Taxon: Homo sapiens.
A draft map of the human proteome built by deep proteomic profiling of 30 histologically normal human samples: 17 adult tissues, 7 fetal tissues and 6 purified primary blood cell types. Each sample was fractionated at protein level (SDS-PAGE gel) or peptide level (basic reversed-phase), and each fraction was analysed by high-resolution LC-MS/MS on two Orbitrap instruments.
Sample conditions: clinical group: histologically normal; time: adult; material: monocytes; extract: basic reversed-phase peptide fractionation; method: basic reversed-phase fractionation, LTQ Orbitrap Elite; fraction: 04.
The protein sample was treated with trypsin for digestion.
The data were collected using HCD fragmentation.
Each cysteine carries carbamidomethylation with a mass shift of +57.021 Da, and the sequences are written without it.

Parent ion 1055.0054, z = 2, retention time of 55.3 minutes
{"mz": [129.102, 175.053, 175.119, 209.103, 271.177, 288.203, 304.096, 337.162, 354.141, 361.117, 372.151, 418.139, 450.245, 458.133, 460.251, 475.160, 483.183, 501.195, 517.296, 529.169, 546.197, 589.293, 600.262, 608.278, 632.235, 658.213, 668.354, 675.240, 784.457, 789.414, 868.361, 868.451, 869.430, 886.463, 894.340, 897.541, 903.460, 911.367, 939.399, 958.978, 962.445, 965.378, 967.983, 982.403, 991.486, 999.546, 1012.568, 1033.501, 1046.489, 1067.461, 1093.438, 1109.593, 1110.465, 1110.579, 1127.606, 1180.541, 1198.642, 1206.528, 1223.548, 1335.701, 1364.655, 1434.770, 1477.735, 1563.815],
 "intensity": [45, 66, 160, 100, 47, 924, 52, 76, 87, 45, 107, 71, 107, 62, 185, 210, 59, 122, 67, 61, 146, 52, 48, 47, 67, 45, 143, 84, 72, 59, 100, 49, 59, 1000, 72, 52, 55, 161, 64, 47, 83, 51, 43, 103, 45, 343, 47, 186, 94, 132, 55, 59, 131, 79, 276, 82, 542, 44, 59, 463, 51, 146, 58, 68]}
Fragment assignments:
175.119 → y1+
288.203 → y2+
460.251 → y4+
589.293 → y5+
789.414 → y7+
886.463 → y8+
999.546 → y9+
1127.606 → y10+
1198.642 → y11+
1335.701 → y12+
668.354 → y12++
1434.770 → y13+
1563.815 → y14+
903.460 → y18++
967.983 → y19++
175.053 → b1+
304.096 → b2+
361.117 → b3+
418.139 → b4+
475.160 → b5+
546.197 → b6+
675.240 → b7+
911.367 → b9+
982.403 → b10+
1110.465 → b11+
1223.548 → b12+
271.177 → y2-NH3+
868.451 → y8-H2O+
869.430 → y8-NH3+
1109.593 → y10-H2O+
1110.579 → y10-NH3+
958.978 → y19-H2O++
1093.438 → b11-NH3+
1206.528 → b12-NH3+
1046.489 → precursor-NH3++
209.103 → internal HA
337.162 → internal HAQ
450.245 → internal HAQL
Peptide candidates:
1. (carb)-MEGGGAEVHAQLPSLEGDLR, 0.99
Formula: C87H141N27O32S | Monoisotopic mass: 2107.9957 Da | Precursor mass error: +0.3 ppm | Intensity explained: 77% | Bonds covered: 17 of 19 | Taxon: Homo sapiens | Order not shown by the fragments: S14-L15, G17-D18